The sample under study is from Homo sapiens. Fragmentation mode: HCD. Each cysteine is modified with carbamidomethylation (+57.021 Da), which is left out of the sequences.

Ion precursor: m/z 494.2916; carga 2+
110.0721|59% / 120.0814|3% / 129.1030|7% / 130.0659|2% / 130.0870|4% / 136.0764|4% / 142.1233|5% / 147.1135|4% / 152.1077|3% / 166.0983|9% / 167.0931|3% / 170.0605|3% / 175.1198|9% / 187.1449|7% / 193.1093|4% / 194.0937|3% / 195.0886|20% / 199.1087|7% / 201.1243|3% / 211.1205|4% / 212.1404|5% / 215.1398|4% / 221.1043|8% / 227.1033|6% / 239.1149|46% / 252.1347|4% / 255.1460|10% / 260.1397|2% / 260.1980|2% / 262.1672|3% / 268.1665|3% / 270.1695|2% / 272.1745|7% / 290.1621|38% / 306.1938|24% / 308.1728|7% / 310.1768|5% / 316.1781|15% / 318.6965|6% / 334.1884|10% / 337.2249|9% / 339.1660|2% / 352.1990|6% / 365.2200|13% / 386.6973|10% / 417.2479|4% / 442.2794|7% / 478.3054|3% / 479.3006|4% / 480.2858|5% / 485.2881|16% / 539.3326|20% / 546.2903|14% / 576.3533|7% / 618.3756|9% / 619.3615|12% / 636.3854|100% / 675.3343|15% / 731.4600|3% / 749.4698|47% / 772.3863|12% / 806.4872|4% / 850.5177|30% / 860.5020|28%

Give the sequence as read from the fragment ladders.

For precursor m/z 494.2916 and charge 2+: neutral mass 986.569 Da.

From a start of water plus a proton (19.018), the y ions read from the C-terminal end:
y1 175.1198: +156.1020 = R
y2 272.1745: +97.0547 = P
y4 442.2794: +170.1049 = maybe A + V, or G + L/I; order not shown
y5 539.3326: +97.0532 = P
y6 636.3854: +97.0528 = P
y7 749.4698: +113.0844 = L/I
y8 850.5177: +101.0479 = T
Delta mass, final y ion to intact peptide (MH+): 137.06 = H

b ladder as read from the N-terminus, with a proton (1.007) as the base:
b2 239.1149: +238.1076 = maybe H + T; order not shown
b3 352.1990: +113.0841 = L/I

Sequence with mass gaps: HTLPP[170.1049 Da]PR. Leu and Ile weigh the same, so both are written L.

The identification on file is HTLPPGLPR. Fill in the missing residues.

The gap of 170.1049 is GL, calculated 170.106.
The whole peptide comes to 986.566 Da, against 986.569 measured.

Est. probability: 0.99
Assigned peaks: imm H (110.0721), y1 (175.1198), int TL-28 (187.1449), a2 (211.1205), int TL (215.1398), b2-18 (221.1043), b2 (239.1149), int PPG (252.1347), y2-17 (255.1460), int PGL (268.1665), y5(2+) (270.1695), y2 (272.1745), y6(2+) (318.6965), b3-18 (334.1884), b3 (352.1990), int LPPG (365.2200), y8-17(2+) (417.2479), y4 (442.2794), precursor-18(2+) (485.2881), y5 (539.3326), y6-17 (619.3615), y6 (636.3854), y7 (749.4698), y8 (850.5177)